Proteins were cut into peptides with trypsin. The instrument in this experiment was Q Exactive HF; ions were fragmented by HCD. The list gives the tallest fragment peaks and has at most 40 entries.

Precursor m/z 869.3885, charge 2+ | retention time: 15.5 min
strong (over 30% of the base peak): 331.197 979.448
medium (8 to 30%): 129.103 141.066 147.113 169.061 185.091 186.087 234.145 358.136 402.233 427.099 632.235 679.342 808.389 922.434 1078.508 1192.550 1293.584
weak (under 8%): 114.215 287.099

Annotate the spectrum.
ion	m/z
y1 +K	147.113
y2 +S	234.145
y3 +P	331.197
y4 +A	402.233
y7 +GGY	679.342
y8 +E	808.389
y9 +N	922.434
y10 +G	979.448
y11 +V	1078.508
y12 +N	1192.550
y13 +T	1293.584
b2 +AN	186.087
b4 +GD	358.136
y1-H2O	129.103
b2-NH3	169.061
internal-PS	185.091
internal-NGD	287.099

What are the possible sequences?
1. ANGDSTNVGNEGGYAPSK, 0.99

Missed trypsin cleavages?
Zero missed sites.

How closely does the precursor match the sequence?
m/z (calc) = 869.3874; error = +1.3 ppm.

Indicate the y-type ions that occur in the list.
y1, y2, y3, y4, y7, y8, y9, y10, y11, y12 and y13.

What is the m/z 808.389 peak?
Peak m/z 808.389 -> y8: the last 8 residues (EGGYAPSK), charge 1+.